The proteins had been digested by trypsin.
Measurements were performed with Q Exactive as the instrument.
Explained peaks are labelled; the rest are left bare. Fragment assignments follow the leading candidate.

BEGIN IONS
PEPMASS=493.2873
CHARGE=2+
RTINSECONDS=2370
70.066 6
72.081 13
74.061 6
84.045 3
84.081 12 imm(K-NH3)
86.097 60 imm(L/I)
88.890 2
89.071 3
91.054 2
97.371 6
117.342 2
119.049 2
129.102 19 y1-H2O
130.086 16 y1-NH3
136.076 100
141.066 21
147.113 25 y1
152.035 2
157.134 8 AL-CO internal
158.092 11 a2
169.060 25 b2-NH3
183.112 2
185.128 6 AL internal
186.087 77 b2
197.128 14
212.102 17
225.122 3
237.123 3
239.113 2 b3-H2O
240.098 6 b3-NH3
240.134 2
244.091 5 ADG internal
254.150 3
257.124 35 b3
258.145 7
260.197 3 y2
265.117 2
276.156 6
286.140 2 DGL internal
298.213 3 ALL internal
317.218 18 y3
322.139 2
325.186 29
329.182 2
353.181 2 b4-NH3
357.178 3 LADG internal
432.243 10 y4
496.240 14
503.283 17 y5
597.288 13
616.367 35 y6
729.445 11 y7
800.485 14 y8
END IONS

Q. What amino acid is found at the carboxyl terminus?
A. Lysine, i.e. K.

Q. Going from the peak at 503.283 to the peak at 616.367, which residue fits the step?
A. For a gap of 113.084, the match is leucine or isoleucine (L/I), with residue mass 113.084.

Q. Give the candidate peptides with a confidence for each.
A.
#1 ANALLADGLK, 0.99